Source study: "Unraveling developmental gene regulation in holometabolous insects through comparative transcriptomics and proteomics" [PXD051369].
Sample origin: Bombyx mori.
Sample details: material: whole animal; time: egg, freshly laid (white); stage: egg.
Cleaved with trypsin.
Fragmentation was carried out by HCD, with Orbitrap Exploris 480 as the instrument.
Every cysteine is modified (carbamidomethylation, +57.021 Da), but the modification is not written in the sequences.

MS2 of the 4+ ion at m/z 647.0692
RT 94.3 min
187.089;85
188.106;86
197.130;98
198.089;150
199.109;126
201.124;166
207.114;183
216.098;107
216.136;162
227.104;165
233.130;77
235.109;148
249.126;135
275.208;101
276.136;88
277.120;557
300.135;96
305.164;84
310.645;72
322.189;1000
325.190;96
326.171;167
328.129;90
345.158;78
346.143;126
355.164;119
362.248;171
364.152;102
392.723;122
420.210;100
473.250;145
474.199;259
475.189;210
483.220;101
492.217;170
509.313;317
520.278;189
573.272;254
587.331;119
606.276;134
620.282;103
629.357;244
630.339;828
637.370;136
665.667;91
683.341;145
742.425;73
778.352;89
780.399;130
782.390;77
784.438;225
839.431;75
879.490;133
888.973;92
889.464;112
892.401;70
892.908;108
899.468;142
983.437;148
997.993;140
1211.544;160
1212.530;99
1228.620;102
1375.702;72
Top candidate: QSFEVPEQQHFTDLDFQFSKK - 99%
Elemental formula: C118H169N29O37 | Error: +9.4 ppm | Backbone bonds with an ion: 11 of 20 | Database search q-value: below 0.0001 | Source protein: Egg-specific protein (693022, Q17219) | Species: Bombyx mori | Precursor neutral mass: 2584.248 Da
Labelled peaks: 188.106: a2, 198.089: b2-H2O, 216.098: b2, 275.208: y2, 326.171: internal EVP, 345.158: b3-H2O, 346.143: b3-NH3, 355.164: internal PEQ, 362.248: y3, 364.152: internal SFE, 392.723: y6++, 474.199: b4-H2O, 475.189: b4-NH3, 483.220: internal PEQQ, 492.217: b4, 509.313: y4, 573.272: b5-H2O, 620.282: internal PEQQH, 637.370: y5, 665.667: y16+++, 778.352: b13-H2O++, 784.438: y6, 892.401: b15-H2O++, 892.908: b15-NH3++, 899.468: y7, 997.993: y16++, 1211.544: b20-NH3++, 1228.620: y10, 1375.702: y11
Likely co-fragmented peptide: FRVEPLHPDQDQTLVHYSVWPYSASQK/5 at m/z 646.33, with 520.278: y5, 683.341: y6, 742.425: b6, 879.490: b7